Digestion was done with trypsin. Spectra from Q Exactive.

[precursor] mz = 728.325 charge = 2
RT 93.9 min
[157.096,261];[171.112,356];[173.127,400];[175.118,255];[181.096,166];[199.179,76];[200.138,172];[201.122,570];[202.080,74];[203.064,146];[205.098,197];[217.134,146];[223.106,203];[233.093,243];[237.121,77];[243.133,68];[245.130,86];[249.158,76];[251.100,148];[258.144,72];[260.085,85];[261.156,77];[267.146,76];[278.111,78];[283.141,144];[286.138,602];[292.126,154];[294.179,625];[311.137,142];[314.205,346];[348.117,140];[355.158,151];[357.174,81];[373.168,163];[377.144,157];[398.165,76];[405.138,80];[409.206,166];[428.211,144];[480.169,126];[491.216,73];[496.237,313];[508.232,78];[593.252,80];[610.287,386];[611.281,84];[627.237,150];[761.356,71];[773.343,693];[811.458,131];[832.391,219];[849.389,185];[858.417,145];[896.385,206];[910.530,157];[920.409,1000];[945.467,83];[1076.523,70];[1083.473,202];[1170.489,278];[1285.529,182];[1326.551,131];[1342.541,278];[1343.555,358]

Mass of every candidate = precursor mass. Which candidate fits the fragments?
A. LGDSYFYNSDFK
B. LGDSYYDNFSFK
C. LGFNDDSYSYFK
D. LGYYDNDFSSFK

Option A. Totals of matched b and y ions: 13 for A, 9 for B, 4 for C and 4 for D.

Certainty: 99%
Labelled peaks:
920.409  y7
773.343  y6
294.179  y2
286.138  b3
610.287  y5
1343.555  y11 iso1
171.112  b2
496.237  y4
1170.489  y9
1342.541  y11
223.106  int(SY-CO)
1083.473  y8
1285.529  y10
409.206  y3
373.168  b4
355.158  b4-H2O
251.100  int(SY)
203.064  int(DS)
283.141  int(YF-CO)
311.137  int(YF)
480.169  int(YNSD)
260.085  int(GDS)
593.252  y5-NH3
278.111  int(YN)
398.165  int(SYF)
202.080  int(NS)
258.144  a3